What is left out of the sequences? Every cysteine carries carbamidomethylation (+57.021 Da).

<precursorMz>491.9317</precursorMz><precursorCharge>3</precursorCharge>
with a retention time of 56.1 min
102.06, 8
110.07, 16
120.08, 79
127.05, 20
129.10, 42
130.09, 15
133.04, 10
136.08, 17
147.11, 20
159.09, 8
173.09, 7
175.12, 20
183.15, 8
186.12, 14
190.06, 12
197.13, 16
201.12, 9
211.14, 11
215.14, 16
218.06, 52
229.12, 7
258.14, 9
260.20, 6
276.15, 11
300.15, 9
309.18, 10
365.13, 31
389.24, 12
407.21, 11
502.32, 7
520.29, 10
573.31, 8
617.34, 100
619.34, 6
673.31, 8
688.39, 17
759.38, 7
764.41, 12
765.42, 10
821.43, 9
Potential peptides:
1. NVKDSELADILEK - firm, 99%
Elemental formula: C63H108N16O24 | Calculated monoisotopic mass: 1472.7722 Da | Error: +0.7 ppm | Bond coverage: 7 of 12 | Neutral mass: 1472.773 Da
Explained peaks:
102.06, 8 E immonium
110.07, 16 ?
120.08, 79 ?
127.05, 20 ?
129.10, 42 y1-H2O
130.09, 15 y1-NH3
133.04, 10 ?
136.08, 17 ?
147.11, 20 y1
159.09, 8 ?
173.09, 7 ?
175.12, 20 ?
183.15, 8 ?
186.12, 14 a2
190.06, 12 ?
197.13, 16 ?
201.12, 9 ?
211.14, 11 ?
215.14, 16 ?
218.06, 52 ?
229.12, 7 ?
258.14, 9 y2-H2O
260.20, 6 ?
276.15, 11 y2
300.15, 9 int. LAD
309.18, 10 y5++
365.13, 31 ?
389.24, 12 y3
407.21, 11 ?
502.32, 7 y4
520.29, 10 ?
573.31, 8 ?
617.34, 100 y5
619.34, 6 ?
673.31, 8 b6
688.39, 17 y6
759.38, 7 ?
764.41, 12 ?
765.42, 10 ?
821.43, 9 ?

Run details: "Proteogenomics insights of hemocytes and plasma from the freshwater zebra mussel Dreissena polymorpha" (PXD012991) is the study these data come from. Derived from Dreissena polymorpha. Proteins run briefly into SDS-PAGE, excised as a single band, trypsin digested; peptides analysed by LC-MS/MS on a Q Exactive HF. Enzyme used for proteolysis: trypsin.